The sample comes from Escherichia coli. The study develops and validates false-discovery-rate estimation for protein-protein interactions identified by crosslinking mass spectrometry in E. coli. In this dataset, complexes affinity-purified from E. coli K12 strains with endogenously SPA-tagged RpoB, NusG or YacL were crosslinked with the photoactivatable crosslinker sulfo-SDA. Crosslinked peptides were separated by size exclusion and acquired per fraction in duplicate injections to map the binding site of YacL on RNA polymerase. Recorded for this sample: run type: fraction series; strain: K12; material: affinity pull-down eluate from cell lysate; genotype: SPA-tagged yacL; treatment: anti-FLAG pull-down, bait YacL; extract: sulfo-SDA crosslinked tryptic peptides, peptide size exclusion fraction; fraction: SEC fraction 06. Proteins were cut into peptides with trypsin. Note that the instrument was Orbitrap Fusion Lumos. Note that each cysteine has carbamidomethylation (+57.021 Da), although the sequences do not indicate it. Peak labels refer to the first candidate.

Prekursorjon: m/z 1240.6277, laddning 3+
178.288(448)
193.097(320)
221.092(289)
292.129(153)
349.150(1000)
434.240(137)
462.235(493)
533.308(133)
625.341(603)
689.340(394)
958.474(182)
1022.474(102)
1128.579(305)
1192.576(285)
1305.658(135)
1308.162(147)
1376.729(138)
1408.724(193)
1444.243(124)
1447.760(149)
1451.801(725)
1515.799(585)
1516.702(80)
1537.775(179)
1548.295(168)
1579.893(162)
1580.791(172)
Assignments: 689.340 y(6), 1022.474 y(9) +FAD, 1192.576 y(11) +GL, 1305.658 y(12) +L, 1515.799 y(14) +PL, 1308.162 y(24)^2, 221.092 b(2) +GY, 349.150 b(3) +Q, 462.235 b(4) +L, 625.341 y(6)-64, 958.474 y(9)-64, 1128.579 y(11)-64, 1451.801 y(14)-64, 1579.893 y(15)-64, 193.097 a(2), 434.240 a(4), 292.129 internal-YQ
Proposed sequence: GYQLVSDAASLNSVTEANQQKPLLGLFADGNM[Oxidation]PVR - very likely, 90%
Modified residues: oxidation on M32 | Precursor mass error: -0.3 ppm | Backbone bonds with an ion: 9 of 34 | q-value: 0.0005 | Neutral mass: 3718.861 Da | Residues the ladder does not order: G1-Y2, V5-L11, N12-K21, P22-L23, G25-L26, F27-D29, G30-R35